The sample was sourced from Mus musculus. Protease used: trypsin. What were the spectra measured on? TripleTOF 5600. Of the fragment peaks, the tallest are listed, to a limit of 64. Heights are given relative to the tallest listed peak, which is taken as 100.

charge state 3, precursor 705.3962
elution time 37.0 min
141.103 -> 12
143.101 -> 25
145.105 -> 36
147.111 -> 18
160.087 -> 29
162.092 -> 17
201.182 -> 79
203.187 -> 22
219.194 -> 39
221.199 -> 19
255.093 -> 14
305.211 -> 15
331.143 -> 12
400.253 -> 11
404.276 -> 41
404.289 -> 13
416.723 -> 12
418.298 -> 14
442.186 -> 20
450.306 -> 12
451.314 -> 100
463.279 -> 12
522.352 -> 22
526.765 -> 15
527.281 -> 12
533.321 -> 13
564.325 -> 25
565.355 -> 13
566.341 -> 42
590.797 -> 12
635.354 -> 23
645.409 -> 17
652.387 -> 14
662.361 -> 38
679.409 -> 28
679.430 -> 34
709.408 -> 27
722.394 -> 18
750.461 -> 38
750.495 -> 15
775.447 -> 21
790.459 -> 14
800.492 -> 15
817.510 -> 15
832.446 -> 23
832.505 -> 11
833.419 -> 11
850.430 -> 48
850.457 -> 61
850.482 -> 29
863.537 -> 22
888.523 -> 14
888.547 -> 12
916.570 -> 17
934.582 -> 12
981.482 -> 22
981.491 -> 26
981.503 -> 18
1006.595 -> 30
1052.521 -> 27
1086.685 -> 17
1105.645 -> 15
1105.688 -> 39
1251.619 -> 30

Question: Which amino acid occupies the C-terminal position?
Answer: Lysine, i.e. K.

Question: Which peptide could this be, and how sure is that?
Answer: [+304.2054]-GTTASQMAQALALDK[+304.2054]
Confidence: high

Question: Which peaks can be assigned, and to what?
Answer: intact tag at 305.21 | int. QMA at 331.14 | y1 at 451.31 | b2 at 463.28 | b3 at 564.33 | y2 at 566.34 | b4 at 635.35 | y3 at 679.43 | b5 at 722.39 | y4 at 750.46 | b6-H2O at 832.45 | b6-NH3 at 833.42 | b6 at 850.46 | y5 at 863.54 | y6-H2O at 916.57 | y6 at 934.58 | b7 at 981.50 | b8 at 1052.52 | b10 at 1251.62

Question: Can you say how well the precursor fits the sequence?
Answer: By calculation the m/z is 705.3960, which means an error of +0.2 ppm.

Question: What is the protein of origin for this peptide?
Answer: Serpin B6 (Serpinb6, Q60854), residues 47 to 61; number of other genes with the same peptide: 1.

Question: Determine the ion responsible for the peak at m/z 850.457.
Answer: That peak, m/z 850.457, is b6: the first 6 residues (GTTASQ), charge 1+.